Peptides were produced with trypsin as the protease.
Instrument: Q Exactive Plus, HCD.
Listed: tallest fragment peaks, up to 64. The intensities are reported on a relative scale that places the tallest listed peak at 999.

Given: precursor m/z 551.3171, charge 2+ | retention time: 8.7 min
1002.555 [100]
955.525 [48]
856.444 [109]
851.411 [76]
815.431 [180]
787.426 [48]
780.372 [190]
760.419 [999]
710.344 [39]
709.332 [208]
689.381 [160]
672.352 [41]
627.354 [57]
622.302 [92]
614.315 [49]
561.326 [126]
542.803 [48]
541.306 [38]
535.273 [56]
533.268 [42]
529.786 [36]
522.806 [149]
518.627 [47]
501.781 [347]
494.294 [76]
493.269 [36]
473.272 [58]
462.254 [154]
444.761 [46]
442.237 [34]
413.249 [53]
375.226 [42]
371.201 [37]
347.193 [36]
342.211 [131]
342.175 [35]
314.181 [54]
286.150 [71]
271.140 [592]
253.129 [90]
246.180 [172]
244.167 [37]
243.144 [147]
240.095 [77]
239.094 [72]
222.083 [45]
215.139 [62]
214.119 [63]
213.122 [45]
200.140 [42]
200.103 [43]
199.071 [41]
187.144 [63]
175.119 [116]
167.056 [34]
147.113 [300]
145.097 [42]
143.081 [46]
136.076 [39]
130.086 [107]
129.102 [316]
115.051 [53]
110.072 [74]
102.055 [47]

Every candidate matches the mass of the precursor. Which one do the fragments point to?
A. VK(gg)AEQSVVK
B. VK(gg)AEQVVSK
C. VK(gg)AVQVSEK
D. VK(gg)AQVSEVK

D, namely VK(gg)AQVSEVK. Tally of matched b and y ions: 10 for A, 8 for B, 9 for C and 14 for D.

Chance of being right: 99%
Ions assigned: y7 760.419 | y8 2+ 501.781 | y1-H2O 129.102 | y1 147.113 | y2 246.180 | y6 689.381 | y4 462.254 | b2 342.211 | y5 561.326 | b7 856.444 | y1-NH3 130.086 | y8 1002.555 | internal K(gg)A 314.181 | b3 413.249 | b8 955.525 | precursor-NH3 2+ 542.803 | immonium E 102.055 | internal AQ 200.103 | y3 375.226 | y6-NH3 672.352 | b4 541.306 | y8-NH3 2+ 493.269 | internal K(gg)AQ 442.237